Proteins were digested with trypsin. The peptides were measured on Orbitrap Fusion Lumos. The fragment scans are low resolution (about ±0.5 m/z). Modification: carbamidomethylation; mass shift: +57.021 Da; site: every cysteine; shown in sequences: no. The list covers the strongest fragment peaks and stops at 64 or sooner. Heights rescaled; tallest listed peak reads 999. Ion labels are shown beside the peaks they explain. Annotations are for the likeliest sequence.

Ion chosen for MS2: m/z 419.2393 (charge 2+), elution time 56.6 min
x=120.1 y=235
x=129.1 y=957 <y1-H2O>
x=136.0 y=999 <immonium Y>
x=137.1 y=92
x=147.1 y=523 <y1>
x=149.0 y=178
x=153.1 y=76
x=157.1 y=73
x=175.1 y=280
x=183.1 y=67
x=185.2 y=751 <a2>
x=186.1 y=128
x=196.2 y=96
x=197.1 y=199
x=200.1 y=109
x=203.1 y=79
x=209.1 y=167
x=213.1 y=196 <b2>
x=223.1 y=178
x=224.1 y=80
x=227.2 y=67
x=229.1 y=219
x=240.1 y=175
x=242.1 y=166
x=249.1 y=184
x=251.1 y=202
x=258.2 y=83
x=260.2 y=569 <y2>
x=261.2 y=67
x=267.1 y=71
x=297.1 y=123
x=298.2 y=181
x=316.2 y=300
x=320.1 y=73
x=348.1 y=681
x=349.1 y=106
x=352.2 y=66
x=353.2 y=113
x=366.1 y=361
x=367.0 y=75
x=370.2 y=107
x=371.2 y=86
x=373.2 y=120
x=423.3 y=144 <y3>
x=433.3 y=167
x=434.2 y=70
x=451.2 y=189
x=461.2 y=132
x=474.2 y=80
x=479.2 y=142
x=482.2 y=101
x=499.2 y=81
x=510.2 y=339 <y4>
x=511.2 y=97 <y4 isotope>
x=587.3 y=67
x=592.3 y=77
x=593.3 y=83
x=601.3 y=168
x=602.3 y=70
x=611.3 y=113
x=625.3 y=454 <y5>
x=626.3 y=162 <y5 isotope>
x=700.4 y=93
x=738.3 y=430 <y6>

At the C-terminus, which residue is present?
Lysine, K.

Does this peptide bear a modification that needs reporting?
No, none.

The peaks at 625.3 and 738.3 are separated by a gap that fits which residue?
Subtraction gives 113.0, which matches the residue mass of leucine or isoleucine (L/I) (113.1).

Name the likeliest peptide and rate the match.
VLDSYIK (confident)

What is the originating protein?
Transcriptional repressor RcnR (rcnR, P64532), residues 84 to 90.